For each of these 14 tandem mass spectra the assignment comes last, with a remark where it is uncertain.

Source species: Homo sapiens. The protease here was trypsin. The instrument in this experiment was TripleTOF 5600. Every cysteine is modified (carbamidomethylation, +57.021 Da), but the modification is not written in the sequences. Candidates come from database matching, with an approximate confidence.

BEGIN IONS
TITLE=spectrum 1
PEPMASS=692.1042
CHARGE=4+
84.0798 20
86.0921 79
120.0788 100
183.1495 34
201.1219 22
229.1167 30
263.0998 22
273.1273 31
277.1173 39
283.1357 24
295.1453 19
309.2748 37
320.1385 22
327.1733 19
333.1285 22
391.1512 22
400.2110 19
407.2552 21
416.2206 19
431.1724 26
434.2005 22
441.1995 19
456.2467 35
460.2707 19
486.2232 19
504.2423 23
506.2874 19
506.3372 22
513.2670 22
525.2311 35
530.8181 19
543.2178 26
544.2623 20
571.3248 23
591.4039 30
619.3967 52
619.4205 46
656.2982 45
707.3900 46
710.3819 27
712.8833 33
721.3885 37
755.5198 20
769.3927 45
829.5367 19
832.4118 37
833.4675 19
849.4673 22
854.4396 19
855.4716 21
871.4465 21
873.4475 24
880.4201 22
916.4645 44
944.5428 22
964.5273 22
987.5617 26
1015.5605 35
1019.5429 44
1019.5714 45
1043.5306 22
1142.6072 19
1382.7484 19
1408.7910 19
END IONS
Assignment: CGPIDLLFVLDSSESIGLQNFEIAK
Confidence: fairly high
Matched intensity: 26%
Labelled peaks:
m/z 120.0788: F immonium
m/z 656.2982: b(6)
m/z 769.3927: b(7)
m/z 916.4645: b(8)
m/z 1019.5429: y(9)
m/z 721.3885: y(6)
m/z 832.4118: y(7)-NH3
m/z 543.2178: b(5)
m/z 504.2423: int. NFEI
m/z 201.1219: y(2)-NH3
m/z 84.0798: K-NH3 immonium
m/z 416.2206: y(7)-H2O++
m/z 460.2707: y(4)

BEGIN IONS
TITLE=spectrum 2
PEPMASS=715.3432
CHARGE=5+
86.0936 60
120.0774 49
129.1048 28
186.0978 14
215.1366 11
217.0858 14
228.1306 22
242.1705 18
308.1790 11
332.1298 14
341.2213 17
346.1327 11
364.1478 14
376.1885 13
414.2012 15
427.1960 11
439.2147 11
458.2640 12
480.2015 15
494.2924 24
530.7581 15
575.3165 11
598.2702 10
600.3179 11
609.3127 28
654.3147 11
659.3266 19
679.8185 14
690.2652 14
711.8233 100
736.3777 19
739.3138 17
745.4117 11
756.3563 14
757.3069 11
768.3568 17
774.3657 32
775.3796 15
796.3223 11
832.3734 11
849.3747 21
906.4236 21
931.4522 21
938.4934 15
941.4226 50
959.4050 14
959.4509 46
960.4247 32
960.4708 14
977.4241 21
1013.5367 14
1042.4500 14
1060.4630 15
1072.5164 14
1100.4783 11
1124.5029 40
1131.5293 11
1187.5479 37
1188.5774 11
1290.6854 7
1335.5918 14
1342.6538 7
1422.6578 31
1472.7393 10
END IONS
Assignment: KLDTNSDGQLDFSEFLNLIGGLAM[Oxidation]ACHDSFLK
Confidence: fairly high
Matched intensity: 55%
Labelled peaks:
m/z 711.8233: y(13)++
m/z 86.0936: L/I immonium
m/z 941.4226: b(9)-H2O
m/z 959.4509: b(9)
m/z 1124.5029: y(9)
m/z 1187.5479: b(11)
m/z 774.3657: b(7)
m/z 960.4247: y(8)-NH3
m/z 1422.6578: y(13)
m/z 609.3127: y(5)
m/z 494.2924: y(4)
m/z 931.4522: a(9)
m/z 906.4236: y(7)
m/z 849.3747: b(15)++
m/z 659.3266: b(6)
m/z 768.3568: y(14)++
m/z 414.2012: int. DGQL
m/z 938.4934: y(17)++
m/z 364.1478: int. FSE
m/z 756.3563: b(7)-H2O
m/z 1072.5164: b(10)
m/z 376.1885: int. LDF
m/z 458.2640: b(4)
m/z 1131.5293: y(10)-CH4SO
m/z 598.2702: y(10)++

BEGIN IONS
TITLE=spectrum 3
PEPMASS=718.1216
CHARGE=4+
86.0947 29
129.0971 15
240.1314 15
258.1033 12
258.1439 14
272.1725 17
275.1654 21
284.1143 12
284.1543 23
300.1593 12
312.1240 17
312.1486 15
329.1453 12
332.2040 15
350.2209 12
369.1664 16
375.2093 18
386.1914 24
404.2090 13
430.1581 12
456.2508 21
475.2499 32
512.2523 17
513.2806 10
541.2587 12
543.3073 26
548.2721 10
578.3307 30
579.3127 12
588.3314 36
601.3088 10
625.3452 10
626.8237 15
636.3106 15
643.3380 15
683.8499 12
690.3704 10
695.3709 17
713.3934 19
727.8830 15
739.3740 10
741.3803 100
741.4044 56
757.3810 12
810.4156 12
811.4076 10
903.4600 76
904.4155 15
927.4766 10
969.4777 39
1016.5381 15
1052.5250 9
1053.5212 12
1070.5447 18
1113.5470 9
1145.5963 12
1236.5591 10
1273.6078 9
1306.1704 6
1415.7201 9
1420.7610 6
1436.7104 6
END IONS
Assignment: HVLVEYPMTLSLAAAQELWELAEQK
Confidence: high
Matched intensity: 43%
Labelled peaks:
m/z 903.4600: y(7)
m/z 741.4044: b(6)
m/z 969.4777: b(8)
m/z 588.3314: y(5)
m/z 475.2499: y(4)
m/z 578.3307: b(5)
m/z 86.0947: L/I immonium
m/z 713.3934: a(6)
m/z 1070.5447: b(9)
m/z 1016.5381: y(8)
m/z 332.2040: b(3)-H2O
m/z 626.8237: b(11)-H2O++
m/z 727.8830: b(13)++
m/z 258.1439: y(2)-NH3
m/z 404.2090: y(3)
m/z 350.2209: b(3)
m/z 1145.5963: y(9)
m/z 329.1453: int. AQE
m/z 927.4766: b(17)++
m/z 1052.5250: b(9)-H2O
m/z 1415.7201: y(12)

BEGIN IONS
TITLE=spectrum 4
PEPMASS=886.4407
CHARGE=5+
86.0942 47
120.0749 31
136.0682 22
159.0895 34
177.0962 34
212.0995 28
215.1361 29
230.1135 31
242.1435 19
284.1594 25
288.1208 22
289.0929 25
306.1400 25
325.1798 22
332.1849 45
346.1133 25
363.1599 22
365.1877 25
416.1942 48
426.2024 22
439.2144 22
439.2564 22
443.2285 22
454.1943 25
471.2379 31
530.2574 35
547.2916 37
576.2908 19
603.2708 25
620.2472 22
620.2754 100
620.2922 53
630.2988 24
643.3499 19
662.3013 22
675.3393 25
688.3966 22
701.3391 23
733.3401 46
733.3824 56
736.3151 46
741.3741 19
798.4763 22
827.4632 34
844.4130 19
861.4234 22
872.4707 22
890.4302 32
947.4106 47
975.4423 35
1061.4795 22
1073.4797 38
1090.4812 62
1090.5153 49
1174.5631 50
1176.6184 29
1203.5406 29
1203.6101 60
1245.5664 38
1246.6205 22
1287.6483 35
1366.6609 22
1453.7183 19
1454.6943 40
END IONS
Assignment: GFTQLQTLILPQHVNCPGGINAWNTITSYIDNQICQGQK
Confidence: low
Labelled peaks:
m/z 620.2754: y(5)
m/z 1090.4812: y(9)
m/z 416.1942: b(4)-H2O
m/z 86.0942: L/I immonium
m/z 736.3151: int. PQHVNC
m/z 332.1849: y(3)
m/z 1073.4797: y(9)-NH3
m/z 547.2916: b(5)
m/z 530.2574: b(5)-NH3
m/z 975.4423: y(8)
m/z 159.0895: W immonium
m/z 212.0995: int. PGG
m/z 306.1400: b(3)
m/z 346.1133: int. CQG
m/z 365.1877: int. QHV
m/z 675.3393: b(6)
m/z 1366.6609: y(11)
m/z 861.4234: y(7)
m/z 1061.4795: y(18)-H2O++
m/z 443.2285: y(4)-NH3
m/z 844.4130: y(7)-NH3

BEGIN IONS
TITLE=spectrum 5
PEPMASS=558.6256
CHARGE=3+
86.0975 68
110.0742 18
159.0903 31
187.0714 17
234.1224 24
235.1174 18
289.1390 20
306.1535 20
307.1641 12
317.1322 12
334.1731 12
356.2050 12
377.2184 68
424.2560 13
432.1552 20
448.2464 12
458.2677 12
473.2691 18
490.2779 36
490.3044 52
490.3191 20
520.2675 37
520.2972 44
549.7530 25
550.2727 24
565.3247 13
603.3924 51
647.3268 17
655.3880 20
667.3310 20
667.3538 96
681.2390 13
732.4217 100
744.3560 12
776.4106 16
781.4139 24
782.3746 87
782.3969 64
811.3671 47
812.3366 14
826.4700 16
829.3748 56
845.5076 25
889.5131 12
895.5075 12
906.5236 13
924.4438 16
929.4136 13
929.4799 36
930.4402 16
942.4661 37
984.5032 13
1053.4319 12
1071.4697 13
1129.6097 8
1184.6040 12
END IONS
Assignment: GAGTNEDALIEILTTR
Confidence: fairly high
Matched intensity: 36%
Labelled peaks:
m/z 732.4217: y(6)
m/z 86.0975: L/I immonium
m/z 377.2184: y(3)
m/z 829.3748: b(9)
m/z 490.3044: y(4)
m/z 603.3924: y(5)
m/z 811.3671: b(9)-H2O
m/z 942.4661: b(10)
m/z 845.5076: y(7)
m/z 473.2691: y(4)-NH3
m/z 924.4438: b(10)-H2O
m/z 812.3366: b(9)-NH3
m/z 1184.6040: b(12)

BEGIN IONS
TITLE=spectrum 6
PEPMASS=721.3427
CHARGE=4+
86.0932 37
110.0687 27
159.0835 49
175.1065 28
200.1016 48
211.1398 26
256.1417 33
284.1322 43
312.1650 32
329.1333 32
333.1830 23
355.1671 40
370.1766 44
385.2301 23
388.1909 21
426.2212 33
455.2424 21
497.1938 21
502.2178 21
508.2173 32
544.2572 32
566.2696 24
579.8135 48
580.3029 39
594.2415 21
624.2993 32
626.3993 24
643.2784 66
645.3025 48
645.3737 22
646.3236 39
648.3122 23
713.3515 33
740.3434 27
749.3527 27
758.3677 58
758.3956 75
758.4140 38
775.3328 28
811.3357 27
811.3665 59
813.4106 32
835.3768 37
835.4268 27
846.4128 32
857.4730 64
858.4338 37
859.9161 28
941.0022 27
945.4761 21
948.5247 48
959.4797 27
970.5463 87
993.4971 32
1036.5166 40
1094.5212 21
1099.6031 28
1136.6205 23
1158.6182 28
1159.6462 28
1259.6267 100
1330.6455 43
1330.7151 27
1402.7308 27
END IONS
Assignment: AQEADAGPAPWAASSAAACELVLTTMHR
Confidence: fairly high
Matched intensity: 32%
Labelled peaks:
m/z 1259.6267: y(10)
m/z 970.5463: y(8)
m/z 758.3956: y(6)
m/z 643.2784: b(7)
m/z 857.4730: y(7)
m/z 811.3665: b(9)
m/z 645.3025: y(5)
m/z 200.1016: b(2)
m/z 1330.6455: y(11)
m/z 1036.5166: y(19)++
m/z 544.2572: y(4)
m/z 1099.6031: y(9)
m/z 110.0687: H immonium
m/z 497.1938: b(5)-H2O

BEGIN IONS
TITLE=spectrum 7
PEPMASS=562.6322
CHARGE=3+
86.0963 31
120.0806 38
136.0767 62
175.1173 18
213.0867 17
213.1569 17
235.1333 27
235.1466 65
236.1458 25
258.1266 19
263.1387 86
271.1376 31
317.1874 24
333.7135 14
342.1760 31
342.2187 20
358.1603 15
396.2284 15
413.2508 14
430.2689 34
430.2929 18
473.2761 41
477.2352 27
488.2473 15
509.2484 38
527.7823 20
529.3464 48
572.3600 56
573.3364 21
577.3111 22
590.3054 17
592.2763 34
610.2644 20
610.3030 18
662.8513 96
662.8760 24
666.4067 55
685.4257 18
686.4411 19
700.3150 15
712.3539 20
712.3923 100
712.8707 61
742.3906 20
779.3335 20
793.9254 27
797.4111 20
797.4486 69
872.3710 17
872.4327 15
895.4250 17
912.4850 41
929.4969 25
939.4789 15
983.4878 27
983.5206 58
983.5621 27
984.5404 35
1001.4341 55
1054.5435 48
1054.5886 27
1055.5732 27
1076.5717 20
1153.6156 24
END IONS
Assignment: VYVGNVAWMHVLAAR
Confidence: high
Matched intensity: 50%
Labelled peaks:
m/z 712.3923: y(13)++
m/z 662.8513: y(12)++
m/z 263.1387: b(2)
m/z 797.4486: y(7)
m/z 235.1466: a(2)
m/z 136.0767: Y immonium
m/z 983.5206: y(8)
m/z 666.4067: y(6)
m/z 1054.5435: y(9)
m/z 529.3464: y(5)
m/z 430.2689: y(4)
m/z 342.1760: int. GNVA
m/z 86.0963: L/I immonium
m/z 271.1376: int. VGN
m/z 793.9254: y(14)++
m/z 1153.6156: y(10)
m/z 317.1874: y(3)
m/z 577.3111: y(10)++
m/z 527.7823: y(9)++
m/z 712.3539: b(13)-NH3++
m/z 175.1173: y(1)
m/z 213.1569: int. VL
m/z 872.4327: b(8)-NH3
m/z 413.2508: y(4)-NH3

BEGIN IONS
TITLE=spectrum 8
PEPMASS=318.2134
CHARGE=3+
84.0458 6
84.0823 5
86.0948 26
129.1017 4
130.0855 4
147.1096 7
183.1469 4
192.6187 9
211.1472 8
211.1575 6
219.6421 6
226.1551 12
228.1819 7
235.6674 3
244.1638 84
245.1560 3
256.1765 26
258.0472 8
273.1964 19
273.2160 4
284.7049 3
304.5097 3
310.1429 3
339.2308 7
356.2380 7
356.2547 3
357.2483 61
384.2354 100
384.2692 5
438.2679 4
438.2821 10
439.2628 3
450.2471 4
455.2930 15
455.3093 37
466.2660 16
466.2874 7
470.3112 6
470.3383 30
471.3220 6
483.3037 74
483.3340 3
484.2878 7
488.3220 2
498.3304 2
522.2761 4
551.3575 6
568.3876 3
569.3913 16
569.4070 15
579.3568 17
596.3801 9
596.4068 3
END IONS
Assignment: RVQVILPK
Confidence: high
Matched intensity: 71%
Labelled peaks:
m/z 384.2354: b(3)
m/z 244.1638: y(2)
m/z 483.3037: b(4)
m/z 357.2483: y(3)
m/z 455.3093: a(4)
m/z 470.3383: y(4)
m/z 86.0948: L/I immonium
m/z 256.1765: b(2)
m/z 579.3568: b(5)-NH3
m/z 569.4070: y(5)
m/z 226.1551: y(2)-H2O
m/z 596.3801: b(5)
m/z 192.6187: b(3)++
m/z 228.1819: a(2)
m/z 356.2380: a(3)
m/z 129.1017: y(1)-H2O
m/z 130.0855: y(1)-NH3
m/z 235.6674: y(4)++
m/z 568.3876: a(5)

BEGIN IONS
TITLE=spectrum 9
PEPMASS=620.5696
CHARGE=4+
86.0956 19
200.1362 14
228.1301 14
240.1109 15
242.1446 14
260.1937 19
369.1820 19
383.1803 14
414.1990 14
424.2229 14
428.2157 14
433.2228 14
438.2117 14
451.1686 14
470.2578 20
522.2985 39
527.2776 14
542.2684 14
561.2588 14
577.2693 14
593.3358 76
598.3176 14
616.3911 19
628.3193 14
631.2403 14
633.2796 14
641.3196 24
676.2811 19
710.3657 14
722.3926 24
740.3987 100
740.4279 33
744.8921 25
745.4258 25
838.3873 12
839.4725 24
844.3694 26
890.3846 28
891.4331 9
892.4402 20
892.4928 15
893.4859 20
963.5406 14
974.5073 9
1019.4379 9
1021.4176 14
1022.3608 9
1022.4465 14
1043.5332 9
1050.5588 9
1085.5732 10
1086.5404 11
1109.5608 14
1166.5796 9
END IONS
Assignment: VQEAVNYGLQVLDSAFEQLDIK
Confidence: fairly high
Matched intensity: 20%
Labelled peaks:
m/z 844.3694: b(8)-NH3
m/z 744.8921: y(13)-NH3++
m/z 641.3196: b(6)
m/z 86.0956: L/I immonium
m/z 260.1937: y(2)
m/z 892.4928: y(7)
m/z 200.1362: a(2)
m/z 228.1301: b(2)
m/z 428.2157: b(4)
m/z 527.2776: b(5)
m/z 974.5073: b(9)
m/z 1050.5588: y(9)

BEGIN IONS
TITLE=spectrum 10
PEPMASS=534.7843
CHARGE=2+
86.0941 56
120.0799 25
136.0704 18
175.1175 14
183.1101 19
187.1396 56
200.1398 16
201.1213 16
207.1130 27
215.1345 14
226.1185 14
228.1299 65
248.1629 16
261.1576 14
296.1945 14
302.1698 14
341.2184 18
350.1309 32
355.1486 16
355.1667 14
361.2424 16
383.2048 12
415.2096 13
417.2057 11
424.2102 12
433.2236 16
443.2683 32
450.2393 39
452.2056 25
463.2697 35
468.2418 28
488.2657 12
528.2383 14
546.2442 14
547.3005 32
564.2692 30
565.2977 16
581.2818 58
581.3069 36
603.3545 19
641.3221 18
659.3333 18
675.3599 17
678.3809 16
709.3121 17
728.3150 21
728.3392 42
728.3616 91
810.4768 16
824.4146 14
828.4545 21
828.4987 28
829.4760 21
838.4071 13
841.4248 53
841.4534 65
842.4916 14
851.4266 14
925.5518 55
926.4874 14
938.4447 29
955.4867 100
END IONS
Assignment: INLFMQFR
Confidence: high
Matched intensity: 38%
Labelled peaks:
m/z 955.4867: y(7)
m/z 728.3616: y(5)
m/z 228.1299: b(2)
m/z 581.2818: y(4)
m/z 86.0941: L/I immonium
m/z 841.4248: y(6)
m/z 450.2393: y(3)
m/z 564.2692: y(4)-NH3
m/z 938.4447: y(7)-NH3
m/z 120.0799: F immonium
m/z 341.2184: b(3)
m/z 433.2236: y(3)-NH3
m/z 200.1398: a(2)
m/z 824.4146: y(6)-NH3
m/z 175.1175: y(1)

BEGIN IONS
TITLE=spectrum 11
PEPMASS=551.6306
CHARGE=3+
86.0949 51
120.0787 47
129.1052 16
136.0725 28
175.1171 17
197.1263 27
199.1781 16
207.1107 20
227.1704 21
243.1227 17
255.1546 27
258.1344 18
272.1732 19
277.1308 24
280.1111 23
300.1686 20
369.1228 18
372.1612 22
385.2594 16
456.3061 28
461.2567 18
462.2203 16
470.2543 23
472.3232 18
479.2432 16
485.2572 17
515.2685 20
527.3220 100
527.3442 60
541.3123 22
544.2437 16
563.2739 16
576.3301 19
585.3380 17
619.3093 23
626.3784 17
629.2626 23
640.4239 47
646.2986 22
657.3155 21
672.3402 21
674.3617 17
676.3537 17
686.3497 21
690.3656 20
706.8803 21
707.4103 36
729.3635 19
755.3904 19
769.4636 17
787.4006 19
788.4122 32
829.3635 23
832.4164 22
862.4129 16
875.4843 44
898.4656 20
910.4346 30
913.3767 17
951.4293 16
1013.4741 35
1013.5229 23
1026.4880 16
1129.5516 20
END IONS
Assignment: ILQDVADEEIAALPR
Confidence: high
Matched intensity: 25%
Labelled peaks:
m/z 527.3220: y(5)
m/z 86.0949: L/I immonium
m/z 640.4239: y(6)
m/z 1013.4741: b(9)
m/z 470.2543: b(4)
m/z 1013.5229: y(9)
m/z 272.1732: y(2)
m/z 755.3904: b(7)
m/z 175.1171: y(1)
m/z 769.4636: y(7)
m/z 199.1781: a(2)
m/z 385.2594: y(3)

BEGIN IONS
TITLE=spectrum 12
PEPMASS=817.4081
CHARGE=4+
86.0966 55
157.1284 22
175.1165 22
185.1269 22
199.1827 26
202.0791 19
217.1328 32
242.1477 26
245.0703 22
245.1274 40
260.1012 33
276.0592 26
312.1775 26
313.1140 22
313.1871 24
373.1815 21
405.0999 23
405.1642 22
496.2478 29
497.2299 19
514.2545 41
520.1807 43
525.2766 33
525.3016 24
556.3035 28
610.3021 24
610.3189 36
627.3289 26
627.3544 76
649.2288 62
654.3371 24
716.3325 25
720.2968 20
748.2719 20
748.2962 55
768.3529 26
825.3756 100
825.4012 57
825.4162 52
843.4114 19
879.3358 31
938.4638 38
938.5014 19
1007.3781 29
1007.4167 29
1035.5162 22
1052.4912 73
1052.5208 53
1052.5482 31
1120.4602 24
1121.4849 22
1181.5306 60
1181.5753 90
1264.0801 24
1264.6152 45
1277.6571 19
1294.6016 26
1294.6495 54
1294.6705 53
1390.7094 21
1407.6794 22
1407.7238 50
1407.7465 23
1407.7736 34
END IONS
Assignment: ALQSNIIPFCDEVMQLLLENLGNENVHR
Confidence: fairly high
Matched intensity: 40%
Labelled peaks:
m/z 1181.5753: y(10)
m/z 627.3544: b(6)
m/z 649.2288: int. PFCDE
m/z 825.4012: y(7)
m/z 86.0966: L/I immonium
m/z 748.2962: int. PFCDEV
m/z 1294.6495: y(11)
m/z 1052.5208: y(9)
m/z 1407.7238: y(12)
m/z 514.2545: b(5)
m/z 938.4638: y(8)
m/z 610.3189: b(6)-NH3
m/z 496.2478: b(5)-H2O
m/z 312.1775: y(2)
m/z 654.3371: y(5)
m/z 313.1871: b(3)
m/z 185.1269: b(2)
m/z 175.1165: y(1)
m/z 1035.5162: y(9)-NH3
m/z 1390.7094: y(12)-NH3
m/z 497.2299: b(5)-NH3

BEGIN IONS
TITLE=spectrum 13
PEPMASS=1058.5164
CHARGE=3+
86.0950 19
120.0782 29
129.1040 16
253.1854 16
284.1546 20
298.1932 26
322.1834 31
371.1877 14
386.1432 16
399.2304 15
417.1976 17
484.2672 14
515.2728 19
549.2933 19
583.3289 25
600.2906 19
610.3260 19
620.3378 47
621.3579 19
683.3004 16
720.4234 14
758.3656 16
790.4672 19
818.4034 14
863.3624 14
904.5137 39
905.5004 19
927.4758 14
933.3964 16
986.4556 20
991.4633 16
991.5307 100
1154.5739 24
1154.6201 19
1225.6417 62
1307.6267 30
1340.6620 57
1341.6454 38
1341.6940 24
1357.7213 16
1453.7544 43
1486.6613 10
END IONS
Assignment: LALVDAGTGECWTFAQLDAYSNAVANLFR
Confidence: fairly high
Matched intensity: 43%
Labelled peaks:
m/z 991.5307: y(9)
m/z 1225.6417: y(11)
m/z 1340.6620: y(12)
m/z 1453.7544: y(13)
m/z 904.5137: y(8)
m/z 322.1834: y(2)
m/z 120.0782: F immonium
m/z 1154.5739: y(10)
m/z 86.0950: L/I immonium
m/z 790.4672: y(7)
m/z 818.4034: y(15)-NH3++
m/z 927.4758: b(10)

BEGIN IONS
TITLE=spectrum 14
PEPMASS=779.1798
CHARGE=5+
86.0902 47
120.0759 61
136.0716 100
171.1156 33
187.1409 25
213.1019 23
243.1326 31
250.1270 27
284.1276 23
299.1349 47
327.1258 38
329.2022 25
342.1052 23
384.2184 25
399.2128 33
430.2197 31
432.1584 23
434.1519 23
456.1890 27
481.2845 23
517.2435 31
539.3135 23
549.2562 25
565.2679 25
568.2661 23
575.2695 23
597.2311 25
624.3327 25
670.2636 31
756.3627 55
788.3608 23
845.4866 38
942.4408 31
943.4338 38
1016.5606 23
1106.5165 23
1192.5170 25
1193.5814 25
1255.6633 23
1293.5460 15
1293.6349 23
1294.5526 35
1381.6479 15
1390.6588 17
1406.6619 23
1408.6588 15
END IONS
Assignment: AVFDGNYYYYLPWAHTKPVVTLTSYWEDISHR
Confidence: low
Labelled peaks:
m/z 756.3627: y(6)
m/z 399.2128: y(3)
m/z 171.1156: b(2)
m/z 942.4408: y(7)
m/z 1192.5170: y(9)
m/z 1406.6619: y(11)